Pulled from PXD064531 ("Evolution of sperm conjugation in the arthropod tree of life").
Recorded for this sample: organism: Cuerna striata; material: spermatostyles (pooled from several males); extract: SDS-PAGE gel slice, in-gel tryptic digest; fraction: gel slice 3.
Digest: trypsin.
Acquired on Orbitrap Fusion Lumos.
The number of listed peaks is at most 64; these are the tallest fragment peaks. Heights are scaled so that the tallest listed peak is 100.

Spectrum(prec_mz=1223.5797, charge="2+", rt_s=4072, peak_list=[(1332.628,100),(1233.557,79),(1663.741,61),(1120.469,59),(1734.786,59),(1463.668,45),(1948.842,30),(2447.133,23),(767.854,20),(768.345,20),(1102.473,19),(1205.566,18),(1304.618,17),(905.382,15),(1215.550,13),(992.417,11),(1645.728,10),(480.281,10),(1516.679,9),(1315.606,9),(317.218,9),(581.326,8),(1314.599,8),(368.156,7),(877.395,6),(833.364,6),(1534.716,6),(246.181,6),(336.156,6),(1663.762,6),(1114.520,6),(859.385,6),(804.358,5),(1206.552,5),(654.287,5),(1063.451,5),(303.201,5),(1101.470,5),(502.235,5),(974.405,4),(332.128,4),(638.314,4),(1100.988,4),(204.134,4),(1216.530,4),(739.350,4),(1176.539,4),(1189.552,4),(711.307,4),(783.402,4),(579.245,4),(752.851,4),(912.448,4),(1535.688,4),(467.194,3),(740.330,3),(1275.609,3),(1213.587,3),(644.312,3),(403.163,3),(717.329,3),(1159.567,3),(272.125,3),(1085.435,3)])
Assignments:
246.181 → y(2)
317.218 → y(3)
480.281 → y(4)
581.326 → y(5)
783.402 → y(7)
912.448 → y(8)
1114.520 → y(10)
1213.587 → y(11)
368.156 → b(3)
711.307 → b(6)
905.382 → b(7)
992.417 → b(8)
1120.469 → b(9)
1233.557 → b(10)
1332.628 → b(11)
1463.668 → b(12)
1534.716 → b(13)
767.854 → b(13)++
1663.741 → b(14)
1734.786 → b(15)
1100.988 → b(19)++
579.245 → b(5)-H2O
974.405 → b(8)-H2O
1102.473 → b(9)-H2O
1215.550 → b(10)-H2O
1216.530 → b(10)-NH3
1314.599 → b(11)-H2O
1315.606 → b(11)-NH3
1516.679 → b(13)-H2O
1645.728 → b(14)-H2O
859.385 → b(15)-NH3++
1948.842 → b(17)-H2O
877.395 → a(7)
1205.566 → a(10)
272.125 → internal-AEA
332.128 → internal-MAE
336.156 → internal-TYA
403.163 → internal-MAEA
467.194 → internal-AMTY
Peptide matches:
- TEHTQNH[Carbamidomethyl]SQIVMAEAMTYAVK, 0.70
Neutral mass: 2445.145 Da